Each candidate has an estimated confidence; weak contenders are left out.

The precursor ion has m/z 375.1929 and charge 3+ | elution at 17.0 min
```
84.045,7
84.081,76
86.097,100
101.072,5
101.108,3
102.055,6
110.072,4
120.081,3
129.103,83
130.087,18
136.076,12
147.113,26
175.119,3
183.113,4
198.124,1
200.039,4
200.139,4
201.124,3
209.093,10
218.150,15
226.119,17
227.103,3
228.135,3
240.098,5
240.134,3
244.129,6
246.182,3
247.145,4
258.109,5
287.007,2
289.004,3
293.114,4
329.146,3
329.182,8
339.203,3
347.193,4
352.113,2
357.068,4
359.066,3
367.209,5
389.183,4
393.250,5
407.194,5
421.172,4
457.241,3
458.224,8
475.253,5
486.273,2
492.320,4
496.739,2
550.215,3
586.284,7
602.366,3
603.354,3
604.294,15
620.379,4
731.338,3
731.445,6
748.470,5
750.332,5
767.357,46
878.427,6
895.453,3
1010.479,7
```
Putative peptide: LDKYEQEAK
Assignment confidence: 0.99
Chemical formula: C49H78N12O18; Calculated mass: 1122.5557 Da; Intensity explained: 81%; Cleavages seen: 8 of 8; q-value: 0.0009; From protein: Fused response regulator of ato opeon, in two-component system with AtoS: response regulator sigma54 interaction protein (atoC, A0A0B7GZQ0); Measured neutral mass: 1122.557 Da; Order not fixed by the main ion series: none
Peak labels: imm. E-H2O at 84.045 | imm. K-NH3 at 84.081 | imm. L/I at 86.097 | imm. Q at 101.072 | imm. K at 101.108 | imm. E at 102.055 | y1-H2O at 129.103 | y1-NH3 at 130.087 | imm. Y at 136.076 | y1 at 147.113 | y2-H2O at 200.139 | a2 at 201.124 | y2 at 218.150 | int. EQ-H2O at 240.098 | int. DK at 244.129 | int. EQ at 258.109 | int. YE at 293.114 | int. QEA at 329.146 | y3-H2O at 329.182 | b3-H2O at 339.203 | y3 at 347.193 | int. DKY at 407.194 | int. YEQ at 421.172 | y4-H2O at 457.241 | y4-NH3 at 458.224 | y4 at 475.253 | y8-H2O²⁺ at 496.739 | int. YEQE at 550.215 | y5-H2O at 586.284 | y5 at 604.294 | y6-NH3 at 750.332 | y6 at 767.357 | y7-NH3 at 878.427 | y7 at 895.453 | y8 at 1010.479

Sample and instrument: Recorded for this sample: organism: Treponema phagedenis; material: cell pellet. Peptides were produced with trypsin as the protease. Mass spectrometer used: Q Exactive.